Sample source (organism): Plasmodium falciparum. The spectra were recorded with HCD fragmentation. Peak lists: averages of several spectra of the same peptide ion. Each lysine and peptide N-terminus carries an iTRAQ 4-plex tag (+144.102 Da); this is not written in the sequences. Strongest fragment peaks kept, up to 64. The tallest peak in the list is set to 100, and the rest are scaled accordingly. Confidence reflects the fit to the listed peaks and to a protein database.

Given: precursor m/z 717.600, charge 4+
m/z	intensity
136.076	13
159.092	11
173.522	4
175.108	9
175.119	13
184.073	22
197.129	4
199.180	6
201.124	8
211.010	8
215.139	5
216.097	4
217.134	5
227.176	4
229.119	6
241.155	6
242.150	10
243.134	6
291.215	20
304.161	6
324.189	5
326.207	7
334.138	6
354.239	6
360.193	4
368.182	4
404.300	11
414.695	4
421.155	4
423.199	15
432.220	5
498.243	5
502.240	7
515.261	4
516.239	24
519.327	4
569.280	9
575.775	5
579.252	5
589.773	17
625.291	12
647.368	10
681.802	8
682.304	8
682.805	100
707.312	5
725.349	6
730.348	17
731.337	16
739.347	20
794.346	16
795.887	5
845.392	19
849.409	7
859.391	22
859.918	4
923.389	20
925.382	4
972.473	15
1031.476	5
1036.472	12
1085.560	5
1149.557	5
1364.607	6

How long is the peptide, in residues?
Its length is 22 residues.

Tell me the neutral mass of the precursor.
2866.371 Da = 4 × (m/z − 1.00728).

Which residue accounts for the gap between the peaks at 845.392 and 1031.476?
It works out to 186.084, which fits tryptophan (W) (residue mass 186.079).

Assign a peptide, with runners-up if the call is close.
#1 DTHAFEWFADLLQLLESQM[Oxidation]QER, 99%

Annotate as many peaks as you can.
159.092 immonium W, 175.119 y1+, 199.180 internal LL-CO, 201.124 internal DL-CO, 215.139 internal LE-CO, 216.097 internal SQ, 227.176 internal LL, 229.119 internal DL, 242.150 internal LQ, 243.134 internal LE, 304.161 y2+, 334.138 internal FAD, 423.199 b6++, 432.220 y3+, 498.243 b3+, 515.261 y4-CH4SO+, 516.239 b7++, 569.280 b4+, 579.252 y4+, 589.773 b8++, 625.291 b9++, 682.805 b10++, 707.312 y5+, 730.348 b11-H2O++, 739.347 b11++, 794.346 y6+, 795.887 b12++, 845.392 b6+, 859.391 y7-CH4SO+, 859.918 b13++, 923.389 y7+, 972.473 y8-CH4SO+, 1031.476 b7+, 1036.472 y8+, 1085.560 y9-CH4SO+, 1149.557 y9+, 1364.607 b10+

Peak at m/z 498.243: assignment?
The peak at m/z 498.243 is b3+: the first 3 residues (DTH), charge 1+.

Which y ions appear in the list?
y1, y2, y3, y4, y5, y6, y7, y8 and y9.